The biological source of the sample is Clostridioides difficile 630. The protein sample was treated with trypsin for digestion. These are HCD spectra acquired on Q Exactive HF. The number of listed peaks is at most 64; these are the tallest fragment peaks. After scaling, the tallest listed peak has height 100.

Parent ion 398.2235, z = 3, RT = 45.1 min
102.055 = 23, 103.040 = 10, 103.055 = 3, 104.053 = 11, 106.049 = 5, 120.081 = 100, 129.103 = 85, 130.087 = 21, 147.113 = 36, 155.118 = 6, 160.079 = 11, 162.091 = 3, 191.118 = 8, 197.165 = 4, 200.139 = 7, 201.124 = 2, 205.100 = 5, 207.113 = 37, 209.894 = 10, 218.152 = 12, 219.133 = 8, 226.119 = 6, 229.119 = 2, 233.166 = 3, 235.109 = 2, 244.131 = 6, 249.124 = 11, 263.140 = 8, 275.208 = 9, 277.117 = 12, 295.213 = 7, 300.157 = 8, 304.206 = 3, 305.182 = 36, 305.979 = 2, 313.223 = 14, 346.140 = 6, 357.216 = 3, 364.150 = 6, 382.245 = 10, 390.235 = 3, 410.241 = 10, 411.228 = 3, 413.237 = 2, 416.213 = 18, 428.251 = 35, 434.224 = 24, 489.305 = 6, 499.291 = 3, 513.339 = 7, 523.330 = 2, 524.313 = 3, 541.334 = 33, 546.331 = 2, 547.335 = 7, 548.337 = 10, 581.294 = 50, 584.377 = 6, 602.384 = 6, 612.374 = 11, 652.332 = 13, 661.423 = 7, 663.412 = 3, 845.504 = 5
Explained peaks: 147.113 -> y1 +K, 218.152 -> y2 +A, 305.182 -> y3 +S, 434.224 -> y4 +E, 581.294 -> y5 +F, 652.332 -> y6 +A, 200.139 -> b2 +KA, 313.223 -> b3 +I, 428.251 -> b4 +D, 541.334 -> b5 +L, 612.374 -> b6 +A, 129.103 -> y1-H2O, 130.087 -> y1-NH3, 201.124 -> y2-NH3, 416.213 -> y4-H2O, 295.213 -> b3-H2O, 410.241 -> b4-H2O, 411.228 -> b4-NH3, 523.330 -> b5-H2O, 524.313 -> b5-NH3, 513.339 -> a5, 584.377 -> a6, 229.119 -> internal ID, 249.124 -> internal FE-CO, 277.117 -> internal FE, 300.157 -> internal AID, 346.140 -> internal FES-H2O, 364.150 -> internal FES, 413.237 -> internal AIDL, 102.055 -> immonium E, 120.081 -> immonium F
Putative IDs:
* KAIDLAFESAK (0.99)
Error: -1.1 ppm | Matched intensity: 73% | Bond coverage: 9 of 10 | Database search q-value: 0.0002 | Protein: Class III stress response-related ATPase, AAA+ superfamily (clpC, Q18CA9) | Position in protein: 12-22